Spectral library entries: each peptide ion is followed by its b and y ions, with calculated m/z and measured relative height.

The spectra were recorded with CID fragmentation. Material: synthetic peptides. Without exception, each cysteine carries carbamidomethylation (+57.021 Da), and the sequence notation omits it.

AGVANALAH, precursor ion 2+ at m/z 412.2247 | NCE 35
	129.066 | 14 b2
	156.077 | 47 y1
	227.114 | 18 y2
	228.134 | 34 b3
	298.661 | 4 y6++
	299.171 | 23 b4
	340.198 | 36 y3
	348.195 | 58 y7++
	376.706 | 14 y8++
	484.251 | 5 b6
	525.278 | 65 y5
	596.315 | 100 y6
	597.336 | 31 b7
	668.373 | 21 b8
	695.383 | 9 y7
	752.405 | 4 y8

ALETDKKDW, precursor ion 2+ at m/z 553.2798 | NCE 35
	185.128 | 27 b2
	205.097 | 23 y1
	288.661 | 3 y4++
	314.171 | 12 b3
	320.124 | 24 y2
	346.174 | 4 y5++
	393.721 | 1 b7++
	396.698 | 16 y6++
	415.219 | 11 b4
	448.219 | 20 y3
	451.235 | 49 b8++
	461.219 | 100 y7++
	517.761 | 60 y8++
	530.246 | 38 b5
	576.314 | 55 y4
	658.341 | 5 b6
	691.341 | 25 y5
	786.436 | 31 b7
	792.389 | 83 y6
	901.463 | 54 b8
	921.431 | 71 y7

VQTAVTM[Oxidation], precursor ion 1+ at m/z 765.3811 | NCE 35
	228.134 | 3 b2
	267.101 | 25 y2
	329.182 | 5 b3
	366.169 | 18 y3
	400.219 | 23 b4
	437.206 | 16 y4
	499.287 | 100 b5
	538.254 | 63 y5
	600.335 | 42 b6
	666.313 | 3 y6

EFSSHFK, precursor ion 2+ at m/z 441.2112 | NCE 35
	147.113 | 14 y1
	259.640 | 2 y4++
	277.118 | 20 b2
	294.181 | 44 y2
	294.624 | 10 b5++
	303.156 | 9 y5++
	364.150 | 2 b3
	368.158 | 4 b6++
	376.690 | 33 y6++
	431.240 | 43 y3
	451.182 | 3 b4
	518.272 | 15 y4
	588.241 | 21 b5
	605.304 | 100 y5
	735.310 | 23 b6
	752.373 | 7 y6

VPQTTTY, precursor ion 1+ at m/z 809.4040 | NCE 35
	283.129 | 9 y2
	325.187 | 17 b3
	384.177 | 6 y3
	426.235 | 33 b4
	485.224 | 6 y4
	527.282 | 67 b5
	613.283 | 20 y5
	628.330 | 75 b6
	710.336 | 100 y6

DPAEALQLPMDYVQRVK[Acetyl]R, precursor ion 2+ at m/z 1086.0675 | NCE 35
	723.898 | 1 y11++
	838.430 | 3 b8
	879.988 | 5 y14++
	980.028 | 4 y16++
	990.584 | 9 y7
	1028.554 | 100 y17++
	1066.524 | 2 b10

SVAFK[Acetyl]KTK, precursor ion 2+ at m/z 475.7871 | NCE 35
	147.113 | 1 y1
	187.108 | 22 b2
	248.160 | 8 y2
	258.145 | 12 b3
	288.163 | 1 b5++
	347.218 | 3 y5++
	376.255 | 5 y3
	382.737 | 100 y6++
	405.213 | 3 b4
	432.271 | 8 y7++
	546.361 | 19 y4
	575.319 | 5 b5
	693.429 | 31 y5
	703.414 | 4 b6
	764.466 | 95 y6
	804.461 | 8 b7

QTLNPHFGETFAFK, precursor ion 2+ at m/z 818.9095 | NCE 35
	294.181 | 8 y2
	343.198 | 4 b3
	365.218 | 6 y3
	400.203 | 3 y7++
	419.714 | 2 b7++
	448.225 | 2 b8++
	457.241 | 12 b4
	473.737 | 2 y8++
	512.287 | 6 y4
	542.267 | 17 y9++
	554.293 | 2 b5
	563.270 | 3 b10++
	590.793 | 33 y10++
	613.334 | 20 y5
	636.804 | 3 b11++
	647.814 | 10 y11++
	672.323 | 6 b12++
	691.352 | 9 b6
	704.356 | 27 y12++
	742.377 | 6 y6
	745.857 | 13 b13++
	754.880 | 11 y13++
	799.398 | 38 y7
	838.421 | 9 b7
	895.442 | 4 b8
	946.467 | 29 y8
	1024.485 | 7 b9
	1083.526 | 13 y9
	1125.532 | 2 b10
	1180.579 | 100 y10
	1272.601 | 3 b11
	1294.621 | 21 y11
	1343.638 | 5 b12
	1407.706 | 6 y12
	1490.706 | 4 b13
	1508.753 | 1 y13

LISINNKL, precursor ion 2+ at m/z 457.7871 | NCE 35
	227.175 | 26 b2
	314.207 | 3 b3
	344.703 | 2 y6++
	374.240 | 2 y3
	392.240 | 6 b7++
	401.245 | 3 y7++
	427.292 | 1 b4
	488.283 | 7 y4
	601.367 | 4 y5
	688.399 | 100 y6
	783.472 | 5 b7
	801.483 | 2 y7

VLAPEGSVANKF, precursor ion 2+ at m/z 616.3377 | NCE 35
	213.160 | 23 b2
	284.197 | 21 b3
	294.181 | 4 y2
	408.224 | 5 y3
	474.743 | 61 y9++
	479.261 | 9 y4
	510.292 | 97 b5
	533.798 | 2 b11++
	567.314 | 6 b6
	578.330 | 3 y5
	654.346 | 3 b7
	665.362 | 2 y6
	722.383 | 7 y7
	753.414 | 7 b8
	824.451 | 6 b9
	851.426 | 3 y8
	938.494 | 9 b10
	948.479 | 100 y9
	1019.516 | 41 y10
	1066.589 | 2 b11

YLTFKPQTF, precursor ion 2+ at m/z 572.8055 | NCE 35
	166.086 | 4 y1
	267.134 | 9 y2
	277.155 | 40 b2
	327.186 | 1 b5++
	378.202 | 14 b3
	395.193 | 1 y3
	434.732 | 7 y7++
	439.742 | 2 b7++
	490.266 | 21 b8++
	491.274 | 8 y8++
	492.245 | 13 y4
	525.271 | 4 b4
	620.340 | 16 y5
	653.366 | 8 b5
	750.419 | 1 b6
	767.409 | 22 y6
	868.456 | 100 y7
	878.477 | 9 b7
	979.525 | 13 b8